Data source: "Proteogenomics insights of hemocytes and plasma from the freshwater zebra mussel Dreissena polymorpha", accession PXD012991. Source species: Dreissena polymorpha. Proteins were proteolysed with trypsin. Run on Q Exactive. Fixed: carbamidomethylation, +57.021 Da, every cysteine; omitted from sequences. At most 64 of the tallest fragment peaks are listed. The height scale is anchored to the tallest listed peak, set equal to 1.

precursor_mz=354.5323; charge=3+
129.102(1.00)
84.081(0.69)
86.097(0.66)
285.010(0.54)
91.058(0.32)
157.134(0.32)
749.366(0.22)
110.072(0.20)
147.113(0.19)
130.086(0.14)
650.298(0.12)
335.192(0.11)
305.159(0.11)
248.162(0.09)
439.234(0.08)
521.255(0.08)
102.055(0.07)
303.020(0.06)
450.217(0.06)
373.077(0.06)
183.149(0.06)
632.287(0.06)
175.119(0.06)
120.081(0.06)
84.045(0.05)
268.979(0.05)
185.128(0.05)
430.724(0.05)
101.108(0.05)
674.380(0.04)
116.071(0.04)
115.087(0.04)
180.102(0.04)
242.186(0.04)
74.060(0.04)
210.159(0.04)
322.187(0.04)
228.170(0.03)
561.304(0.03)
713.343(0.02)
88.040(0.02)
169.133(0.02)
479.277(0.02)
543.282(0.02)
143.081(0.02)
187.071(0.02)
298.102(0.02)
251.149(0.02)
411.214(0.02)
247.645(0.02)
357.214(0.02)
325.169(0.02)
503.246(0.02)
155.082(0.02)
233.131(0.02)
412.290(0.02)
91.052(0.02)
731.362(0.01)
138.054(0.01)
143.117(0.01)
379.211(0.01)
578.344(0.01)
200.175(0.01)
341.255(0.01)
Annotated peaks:
y_1 +K: 147.113
y_1^2: 74.060
y_2 +T: 248.162
y_3 +S: 335.192
y_4 +D: 450.217
y_5 +A: 521.255
y_6 +E: 650.298
y_7 +V: 749.366
y_8^2 +K: 439.234
b_2 +AI: 185.128
b_4 +KV: 412.290
y_1-18: 129.102
y_1-17: 130.086
y_2-17^2: 116.071
y_5-18: 503.246
y_6-18: 632.287
y_7-18: 731.362
y_8-17^2: 430.724
a_2: 157.134
int IKV: 341.255
int KVE: 357.214
E-18 immonium: 84.045
K-17 immonium: 84.081
L/I immonium: 86.097
D immonium: 88.040
K immonium: 101.108
E immonium: 102.055
Rank 1: AIKVEADSTK
Assignment confidence: high
Modified residues: none | Formula: C45H80N12O17 | Precursor error: -1.3 ppm | Share of listed intensity explained: 66% | Bonds covered: 8 of 9 | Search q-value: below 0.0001 | Source protein: Peroxiredoxin-5 (DPMN_086553, A0A9D4KR41) | Order not fixed by the main ion series: A1-I2